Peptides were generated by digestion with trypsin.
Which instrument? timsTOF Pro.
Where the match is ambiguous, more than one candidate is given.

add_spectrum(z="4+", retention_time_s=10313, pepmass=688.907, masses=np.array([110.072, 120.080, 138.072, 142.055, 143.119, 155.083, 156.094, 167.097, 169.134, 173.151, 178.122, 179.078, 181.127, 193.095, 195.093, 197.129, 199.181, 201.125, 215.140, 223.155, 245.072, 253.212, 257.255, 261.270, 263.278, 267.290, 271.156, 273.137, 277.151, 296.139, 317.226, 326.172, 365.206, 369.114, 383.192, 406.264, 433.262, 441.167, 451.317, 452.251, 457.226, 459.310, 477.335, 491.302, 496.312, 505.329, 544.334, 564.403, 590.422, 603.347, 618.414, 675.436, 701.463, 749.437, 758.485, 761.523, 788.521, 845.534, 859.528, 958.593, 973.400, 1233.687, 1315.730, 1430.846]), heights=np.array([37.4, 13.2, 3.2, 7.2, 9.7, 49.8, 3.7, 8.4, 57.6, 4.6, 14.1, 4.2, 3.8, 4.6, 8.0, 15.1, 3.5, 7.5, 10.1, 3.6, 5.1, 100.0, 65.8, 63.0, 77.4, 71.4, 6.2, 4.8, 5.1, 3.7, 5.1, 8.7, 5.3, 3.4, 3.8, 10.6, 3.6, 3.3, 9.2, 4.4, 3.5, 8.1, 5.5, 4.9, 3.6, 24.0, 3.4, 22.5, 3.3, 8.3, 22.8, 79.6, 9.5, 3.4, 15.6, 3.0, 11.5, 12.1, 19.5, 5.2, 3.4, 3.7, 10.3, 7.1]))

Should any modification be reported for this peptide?
Affirmative: a TMTpro tag on the N-terminus and a TMTpro tag on K21.

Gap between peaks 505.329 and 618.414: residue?
The step is 113.085; leucine or isoleucine (L/I) has residue mass 113.084 and matches it.

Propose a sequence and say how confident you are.
1. (+304.21)-TVLGIGPGPVELIDEVTGHLK(+304.21)	confident

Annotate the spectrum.
110.07,immonium H
326.17,internal PVE
383.19,internal GPVE
406.26,b1
451.32,y1
457.23,internal IDEV
477.34,a2
505.33,b2
544.33,y7(2+)
564.40,y2
590.42,a3
618.41,b3
675.44,b4
701.46,y3
758.49,y4
788.52,b5
845.53,b6
859.53,y5
958.59,y6
1315.73,y9

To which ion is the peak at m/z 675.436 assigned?
The identity of the m/z 675.436 peak is b4: the first 4 residues (TVLG), charge 1+.

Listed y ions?
y1, y2, y3, y4, y5, y6, y7 and y9.

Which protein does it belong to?
Peptidyl-tRNA hydrolase 2, mitochondrial (Ptrh2, A0A9J7GBP1), residues 212 to 232 (not unique: other genes encoding it, 3).